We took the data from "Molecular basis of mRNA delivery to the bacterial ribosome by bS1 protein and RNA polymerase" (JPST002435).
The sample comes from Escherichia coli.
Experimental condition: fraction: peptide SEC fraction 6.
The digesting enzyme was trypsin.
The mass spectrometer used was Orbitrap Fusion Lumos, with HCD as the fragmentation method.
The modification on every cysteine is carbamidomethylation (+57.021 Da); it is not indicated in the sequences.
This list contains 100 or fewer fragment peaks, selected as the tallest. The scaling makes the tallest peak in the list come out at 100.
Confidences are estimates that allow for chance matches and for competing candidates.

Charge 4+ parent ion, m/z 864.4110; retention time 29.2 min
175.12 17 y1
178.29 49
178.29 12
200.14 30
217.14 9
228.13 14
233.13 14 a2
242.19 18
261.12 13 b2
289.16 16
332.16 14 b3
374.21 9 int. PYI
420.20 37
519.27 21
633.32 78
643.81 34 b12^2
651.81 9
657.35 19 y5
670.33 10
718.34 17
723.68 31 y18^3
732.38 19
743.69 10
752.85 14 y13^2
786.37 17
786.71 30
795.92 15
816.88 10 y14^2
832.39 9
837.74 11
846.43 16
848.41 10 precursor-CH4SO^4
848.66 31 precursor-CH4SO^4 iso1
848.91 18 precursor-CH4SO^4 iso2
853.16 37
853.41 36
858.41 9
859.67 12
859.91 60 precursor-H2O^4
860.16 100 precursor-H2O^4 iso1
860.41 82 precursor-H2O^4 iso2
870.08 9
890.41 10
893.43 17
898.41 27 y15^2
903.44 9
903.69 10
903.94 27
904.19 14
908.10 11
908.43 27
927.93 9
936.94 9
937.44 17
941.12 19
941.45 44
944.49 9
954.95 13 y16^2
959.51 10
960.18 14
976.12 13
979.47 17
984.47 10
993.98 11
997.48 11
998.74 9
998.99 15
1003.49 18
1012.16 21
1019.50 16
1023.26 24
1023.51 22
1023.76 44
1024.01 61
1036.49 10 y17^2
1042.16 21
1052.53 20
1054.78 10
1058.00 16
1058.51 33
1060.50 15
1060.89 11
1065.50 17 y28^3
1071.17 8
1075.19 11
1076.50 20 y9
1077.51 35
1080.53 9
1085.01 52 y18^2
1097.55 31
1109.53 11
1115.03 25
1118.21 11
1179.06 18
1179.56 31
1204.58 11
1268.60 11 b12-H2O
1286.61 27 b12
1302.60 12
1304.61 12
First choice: M(+15.99)LAMVLHGMQGTPYIYQGEEIGM(+15.99)TNPHFTR
Reliability: 0.80
Could also be: something unlisted, probability 0.20